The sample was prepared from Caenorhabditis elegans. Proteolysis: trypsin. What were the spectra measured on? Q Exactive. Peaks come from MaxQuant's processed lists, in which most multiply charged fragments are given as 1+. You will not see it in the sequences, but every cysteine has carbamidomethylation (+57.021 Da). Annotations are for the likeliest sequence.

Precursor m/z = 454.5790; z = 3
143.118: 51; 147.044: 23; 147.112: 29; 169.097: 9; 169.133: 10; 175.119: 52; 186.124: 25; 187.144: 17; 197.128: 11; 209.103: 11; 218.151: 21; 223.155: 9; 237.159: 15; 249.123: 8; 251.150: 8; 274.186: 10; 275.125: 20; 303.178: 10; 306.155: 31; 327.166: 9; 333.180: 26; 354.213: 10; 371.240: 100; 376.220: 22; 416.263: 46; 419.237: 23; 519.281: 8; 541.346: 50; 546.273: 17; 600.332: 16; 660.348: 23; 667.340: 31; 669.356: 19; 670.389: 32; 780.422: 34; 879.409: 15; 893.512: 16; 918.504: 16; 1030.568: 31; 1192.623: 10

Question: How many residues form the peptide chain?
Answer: It contains 12 residues.

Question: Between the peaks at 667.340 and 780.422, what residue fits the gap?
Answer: gap=113.082; residue=leucine or isoleucine (L/I); residue mass=113.084

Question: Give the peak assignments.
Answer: 147.11 (y1 +K) | 218.15 (y2 +A) | 376.22 (y4 +SA) | 667.34 (y6 +YQ) | 780.42 (y7 +I) | 893.51 (y8 +I) | 1030.57 (y9 +H)

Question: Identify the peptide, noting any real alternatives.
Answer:
  YPAHIIYQSAAK (99%)

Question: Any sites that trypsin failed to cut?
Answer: No.

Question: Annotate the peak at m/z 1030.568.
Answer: The identity of the m/z 1030.568 peak is y9: the last 9 residues (HIIYQSAAK), charge 1+.